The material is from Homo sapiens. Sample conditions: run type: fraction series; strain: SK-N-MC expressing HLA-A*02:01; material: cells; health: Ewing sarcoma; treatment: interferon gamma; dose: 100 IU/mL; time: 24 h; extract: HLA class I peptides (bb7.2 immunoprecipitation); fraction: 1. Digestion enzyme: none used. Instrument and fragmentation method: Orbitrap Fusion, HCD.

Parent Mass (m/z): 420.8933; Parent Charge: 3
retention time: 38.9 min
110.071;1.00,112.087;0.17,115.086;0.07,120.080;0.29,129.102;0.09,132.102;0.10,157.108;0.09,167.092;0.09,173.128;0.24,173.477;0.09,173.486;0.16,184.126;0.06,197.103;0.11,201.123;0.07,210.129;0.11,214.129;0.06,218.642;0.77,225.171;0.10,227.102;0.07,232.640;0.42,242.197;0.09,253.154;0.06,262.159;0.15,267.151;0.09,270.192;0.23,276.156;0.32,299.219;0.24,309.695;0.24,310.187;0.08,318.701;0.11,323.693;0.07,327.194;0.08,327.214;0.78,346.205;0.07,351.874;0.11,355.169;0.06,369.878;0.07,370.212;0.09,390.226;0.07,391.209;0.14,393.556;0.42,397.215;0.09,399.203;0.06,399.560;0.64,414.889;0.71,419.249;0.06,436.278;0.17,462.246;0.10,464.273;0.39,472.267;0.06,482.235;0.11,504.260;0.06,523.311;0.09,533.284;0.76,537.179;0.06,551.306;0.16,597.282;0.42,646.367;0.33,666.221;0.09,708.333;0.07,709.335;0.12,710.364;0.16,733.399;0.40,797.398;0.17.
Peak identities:
y5	597.282
y6	710.364
y7	797.398
y7++	399.203
b2	270.192
b3	327.214
b4	464.273
b4++	232.640
b5	551.306
b5++	276.156
y5-CH4SO	533.284
y6-CH4SO	646.367
y7-CH4SO	733.399
b3-NH3	310.187
b5-H2O++	267.151
b6-H2O++	323.693
b9-NH3++	504.260
a2	242.197
a3	299.219
a4	436.278
a5	523.311
precursor-CH4SO+++	399.560
precursor-H2O+++	414.889
int. SI-CO	173.128
int. SI	201.123
int. GR	214.129
H immonium	110.071
R-NH3 immonium	112.087
F immonium	120.080
Best candidate: RLGHSIGRM(ox)FA - secure
PTMs: oxidation on M9
Elemental formula: C54H89N19O14S
Theoretical neutral mass: 1259.6557 Da
Precursor error: +1.9 ppm
Bonds covered: 5 of 10
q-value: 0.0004
Protein: Ribosome production factor 1 (RPF1, Q9H9Y2)
Protein positions: 254-264
Organism: Homo sapiens